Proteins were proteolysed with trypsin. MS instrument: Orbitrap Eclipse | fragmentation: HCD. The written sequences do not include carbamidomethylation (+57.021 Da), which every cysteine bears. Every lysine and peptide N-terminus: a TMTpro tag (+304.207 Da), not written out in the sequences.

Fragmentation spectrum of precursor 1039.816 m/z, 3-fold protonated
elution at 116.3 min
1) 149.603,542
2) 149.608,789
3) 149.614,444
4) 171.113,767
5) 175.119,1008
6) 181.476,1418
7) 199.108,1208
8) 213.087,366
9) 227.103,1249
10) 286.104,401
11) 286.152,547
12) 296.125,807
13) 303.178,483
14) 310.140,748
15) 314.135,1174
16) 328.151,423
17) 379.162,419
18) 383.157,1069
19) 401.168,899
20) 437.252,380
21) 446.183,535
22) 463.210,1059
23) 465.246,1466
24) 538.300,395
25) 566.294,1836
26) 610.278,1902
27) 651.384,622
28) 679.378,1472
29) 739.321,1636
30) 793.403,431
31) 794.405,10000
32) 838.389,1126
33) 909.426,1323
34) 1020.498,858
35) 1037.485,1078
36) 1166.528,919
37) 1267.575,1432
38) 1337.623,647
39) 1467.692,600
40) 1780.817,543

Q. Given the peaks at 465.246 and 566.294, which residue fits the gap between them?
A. The distance between the peaks is 101.048, which fits the residue mass of threonine (T), 101.048.

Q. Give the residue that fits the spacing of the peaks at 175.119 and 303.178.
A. Delta = 128.059; match: glutamine (Q) (residue mass 128.059).

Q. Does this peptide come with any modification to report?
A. No modification to report.

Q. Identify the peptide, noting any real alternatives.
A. CTLDPETSEPTDSLTEQAVEFCQR (99%)

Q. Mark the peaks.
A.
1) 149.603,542 [n/a]
2) 149.608,789 [n/a]
3) 149.614,444 [n/a]
4) 171.113,767 [int AV]
5) 175.119,1008 [y1]
6) 181.476,1418 [n/a]
7) 199.108,1208 [int PT]
8) 213.087,366 [int DP]
9) 227.103,1249 [int PE]
10) 286.104,401 [n/a]
11) 286.152,547 [y2-17]
12) 296.125,807 [int SEP-18]
13) 303.178,483 [y2]
14) 310.140,748 [int PET-18]
15) 314.135,1174 [int SEP]
16) 328.151,423 [int PET]
17) 379.162,419 [n/a]
18) 383.157,1069 [n/a]
19) 401.168,899 [int PTDS]
20) 437.252,380 [a1]
21) 446.183,535 [y3-17]
22) 463.210,1059 [y3]
23) 465.246,1466 [b1]
24) 538.300,395 [a2]
25) 566.294,1836 [b2]
26) 610.278,1902 [y4]
27) 651.384,622 [a3]
28) 679.378,1472 [b3]
29) 739.321,1636 [y5]
30) 793.403,431 [n/a]
31) 794.405,10000 [b4]
32) 838.389,1126 [y6]
33) 909.426,1323 [y7]
34) 1020.498,858 [b6]
35) 1037.485,1078 [y8]
36) 1166.528,919 [y9]
37) 1267.575,1432 [y10]
38) 1337.623,647 [b9]
39) 1467.692,600 [y12]
40) 1780.817,543 [y15]

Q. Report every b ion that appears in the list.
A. b1, b2, b3, b4, b6 and b9.